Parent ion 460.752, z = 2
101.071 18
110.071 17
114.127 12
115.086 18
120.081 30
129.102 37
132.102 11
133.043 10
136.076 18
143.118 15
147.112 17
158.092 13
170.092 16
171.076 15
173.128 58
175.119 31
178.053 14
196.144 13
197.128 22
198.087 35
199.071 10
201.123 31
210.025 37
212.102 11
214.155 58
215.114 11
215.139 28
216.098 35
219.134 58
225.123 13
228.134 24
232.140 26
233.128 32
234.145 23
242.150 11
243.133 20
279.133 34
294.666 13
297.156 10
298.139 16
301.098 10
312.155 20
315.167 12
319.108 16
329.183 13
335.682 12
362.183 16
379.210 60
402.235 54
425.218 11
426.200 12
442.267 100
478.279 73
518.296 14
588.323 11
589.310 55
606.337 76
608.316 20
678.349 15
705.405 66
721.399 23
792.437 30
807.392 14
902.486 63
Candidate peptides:
#1 QSVQVFGR | near certain
Mods: none | Elemental formula: C40H65N13O12 | Calculated mass: 919.4876 Da | Bonds covered: 7 of 7 | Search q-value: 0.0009 | From protein: Small ribosomal subunit protein uS9 (Rps16, P14131) | Position in protein: 8-15 | Protein's organism: Mus musculus | Stretches of unproven order: none
Peak labels: 175.119 (y1), 232.140 (y2), 379.210 (y3), 478.279 (y4), 606.337 (y5), 705.405 (y6), 792.437 (y7), 216.098 (b2), 315.167 (b3), 158.092 (y1-NH3), 215.114 (y2-NH3), 362.183 (y3-NH3), 589.310 (y5-NH3), 198.087 (b2-H2O), 199.071 (b2-NH3), 297.156 (b3-H2O), 298.139 (b3-NH3), 425.218 (b4-H2O), 426.200 (b4-NH3), 101.071 (a1), 120.081 (imm F)

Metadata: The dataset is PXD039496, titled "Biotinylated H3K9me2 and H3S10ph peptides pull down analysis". Derived from Mus musculus. Sample conditions: strain: EGFP-SSC cell line; material: spermatogonial stem cell lysate; treatment: H3S10ph peptide bait; time: 48 h differentiation co-culture; extract: biotin-streptavidin peptide pull-down, on-bead digest. The digest was prepared with trypsin. Mass spectrometer used: Orbitrap Fusion Lumos. The software merged each recognised isotope cluster into one peak at charge 1.